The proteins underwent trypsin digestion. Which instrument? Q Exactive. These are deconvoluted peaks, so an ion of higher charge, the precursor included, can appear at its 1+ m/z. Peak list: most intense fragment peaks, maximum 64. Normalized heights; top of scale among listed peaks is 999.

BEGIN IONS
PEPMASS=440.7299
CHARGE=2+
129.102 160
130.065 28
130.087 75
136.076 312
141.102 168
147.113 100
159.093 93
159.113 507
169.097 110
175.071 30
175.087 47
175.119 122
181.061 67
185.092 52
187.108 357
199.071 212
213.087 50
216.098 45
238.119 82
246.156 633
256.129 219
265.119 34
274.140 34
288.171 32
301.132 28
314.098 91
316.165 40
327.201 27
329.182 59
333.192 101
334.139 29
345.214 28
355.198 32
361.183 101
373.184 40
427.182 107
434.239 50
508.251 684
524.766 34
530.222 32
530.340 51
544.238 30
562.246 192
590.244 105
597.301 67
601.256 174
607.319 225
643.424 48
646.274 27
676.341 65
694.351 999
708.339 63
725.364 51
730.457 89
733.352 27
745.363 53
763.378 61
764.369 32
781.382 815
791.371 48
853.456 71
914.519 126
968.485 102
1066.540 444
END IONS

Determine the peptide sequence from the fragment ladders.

Precursor (2+) at m/z 440.7299: neutral mass 879.445 Da.

y ladder from the C-terminus, baseline water + proton = 19.018:
y1 175.119: +156.101 = R
y2 246.156: +71.037 = A
y3 361.183: +115.027 = D
y4 508.251: +147.068 = F
y5 607.319: +99.068 = V
y6 694.351: +87.032 = S
y7 781.382: +87.031 = S
Beyond the last y ion, up to the whole peptide (MH+): 99.07 = V

We read the b series from the N-terminus, starting from a proton (1.007):
b2 187.108: +186.101 = a gap that fits S + V (order open)
b3 274.140: +87.032 = S

Assigned peptide VSSVFDAR, theoretical mass 879.445 Da.

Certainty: very high, 99%
Interpreted peaks:
- y(1), 175.119
- y(2), 246.156
- y(3), 361.183
- y(4), 508.251
- y(5), 607.319
- y(6), 694.351
- y(7), 781.382
- b(2), 187.108
- b(3), 274.140
- y(6)-18, 676.341
- y(7)-18, 763.378
- b(2)-18, 169.097
- b(3)-18, 256.129
- b(4)-18, 355.198
- a(2), 159.113
- int(SS), 175.071
- int(FDA), 334.139